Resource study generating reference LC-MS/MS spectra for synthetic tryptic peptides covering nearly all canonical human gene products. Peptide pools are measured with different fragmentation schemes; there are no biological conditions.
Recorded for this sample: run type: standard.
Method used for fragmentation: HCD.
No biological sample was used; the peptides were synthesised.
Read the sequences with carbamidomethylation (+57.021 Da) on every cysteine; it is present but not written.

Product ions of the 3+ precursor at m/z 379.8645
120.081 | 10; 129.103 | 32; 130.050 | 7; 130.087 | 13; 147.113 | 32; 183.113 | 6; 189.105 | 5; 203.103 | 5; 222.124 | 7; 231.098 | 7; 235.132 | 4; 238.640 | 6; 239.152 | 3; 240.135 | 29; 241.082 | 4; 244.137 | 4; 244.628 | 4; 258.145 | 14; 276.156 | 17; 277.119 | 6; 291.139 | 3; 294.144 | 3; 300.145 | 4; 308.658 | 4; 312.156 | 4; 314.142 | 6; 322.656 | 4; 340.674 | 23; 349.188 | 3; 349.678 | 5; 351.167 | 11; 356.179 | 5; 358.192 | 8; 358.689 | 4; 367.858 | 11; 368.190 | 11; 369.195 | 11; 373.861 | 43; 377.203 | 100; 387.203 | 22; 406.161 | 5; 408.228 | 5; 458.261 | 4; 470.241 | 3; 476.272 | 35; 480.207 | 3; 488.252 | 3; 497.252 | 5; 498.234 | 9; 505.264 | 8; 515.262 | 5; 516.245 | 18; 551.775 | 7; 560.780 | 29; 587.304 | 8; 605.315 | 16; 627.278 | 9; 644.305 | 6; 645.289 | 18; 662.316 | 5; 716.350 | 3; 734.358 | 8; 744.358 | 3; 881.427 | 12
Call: QKFEEVTEK
Chance of being right: 0.99
Mods: none
Chemical formula: C50H80N12O18
Cleavages seen: 8 of 8
Measured neutral mass: 1136.572 Da
Order not fixed by the main ion series: none
Matched peaks: {"b2-H2O++": 120.08, "y1-H2O": 129.10, "y1-NH3": 130.09, "y1": 147.11, "y3++": 189.11, "int TE-CO": 203.10, "int TE": 231.10, "y4++": 238.64, "b2-H2O": 239.15, "b2-NH3": 240.14, "y2-H2O": 258.15, "y2": 276.16, "int FE": 277.12, "b5-H2O++": 322.66, "precursor-H2O+++": 373.86, "y3": 377.20, "b3-NH3": 387.20, "int FEE": 406.16, "y4-H2O": 458.26, "y4": 476.27, "y8++": 505.26, "b4-H2O": 515.26, "b4-NH3": 516.25, "y5-H2O": 587.30, "y5": 605.32, "b5-H2O": 644.31, "b5-NH3": 645.29, "b5": 662.32, "y6-H2O": 716.35, "y6": 734.36, "b6-NH3": 744.36, "y7": 881.43}